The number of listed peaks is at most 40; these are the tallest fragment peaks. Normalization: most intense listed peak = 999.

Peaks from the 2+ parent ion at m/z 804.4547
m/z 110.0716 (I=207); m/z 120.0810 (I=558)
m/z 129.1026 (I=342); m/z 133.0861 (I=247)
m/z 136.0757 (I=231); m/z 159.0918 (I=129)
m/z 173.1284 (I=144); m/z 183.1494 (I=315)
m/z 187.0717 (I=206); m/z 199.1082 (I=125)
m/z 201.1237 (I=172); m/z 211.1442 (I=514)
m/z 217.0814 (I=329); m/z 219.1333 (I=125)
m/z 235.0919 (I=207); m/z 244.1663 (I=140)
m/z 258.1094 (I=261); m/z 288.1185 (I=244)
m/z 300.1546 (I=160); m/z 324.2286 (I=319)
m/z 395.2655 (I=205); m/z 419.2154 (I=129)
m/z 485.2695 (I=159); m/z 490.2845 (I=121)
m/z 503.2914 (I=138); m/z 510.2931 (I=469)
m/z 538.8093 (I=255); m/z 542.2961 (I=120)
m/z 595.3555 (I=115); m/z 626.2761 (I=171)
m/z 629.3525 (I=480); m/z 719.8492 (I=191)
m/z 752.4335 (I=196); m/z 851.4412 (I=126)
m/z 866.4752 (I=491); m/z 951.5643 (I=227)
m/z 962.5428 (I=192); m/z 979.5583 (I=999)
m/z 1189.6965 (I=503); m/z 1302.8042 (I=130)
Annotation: 979.5583: b10, 211.1442: internal-PI, 1189.6965: b12, 866.4752: b9, 629.3525: y6, 510.2931: internal-PLLAD, 217.0814: y2-H2O, 324.2286: internal-IPL, 183.1494: internal-PI-CO, 538.8093: b11(2+), 288.1185: y3-H2O, 951.5643: y9-H2O, 235.0919: y2, 187.0717: internal-EG, 395.2655: internal-PLLA, 752.4335: b8, 962.5428: b10-NH3, 300.1546: internal-LAD, 485.2695: b5, 419.2154: y4, 490.2845: b10(2+), 542.2961: b6, 595.3555: b12(2+)
Possible peptides:
- KEGGLGPINIPLLADT	almost certain
PTMs: none | Formula: C72H122N18O23 | Precursor error: +1.1 ppm | Explained intensity: 67% | Cleavages seen: 8 of 15 | Species: Saccharomyces cerevisiae | Observed mass: 1606.895 Da | Specificity: one end was not made by the enzyme | Order not fixed by the main ion series: K1-L5, P7-I8, L13-A14, D15-T16

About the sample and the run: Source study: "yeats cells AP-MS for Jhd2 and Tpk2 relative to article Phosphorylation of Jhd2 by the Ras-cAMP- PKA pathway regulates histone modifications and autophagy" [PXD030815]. Taxonomy: Saccharomyces cerevisiae. The sample: material: affinity-purified protein complexes from cell lysate; medium: YPD rich medium; time: grown to OD600 1.0; extract: anti-FLAG or IgG bead affinity purification, on-bead trypsin digest. Protease for the digest: trypsin. The spectra come from Q Exactive HF, and fragmentation was by HCD.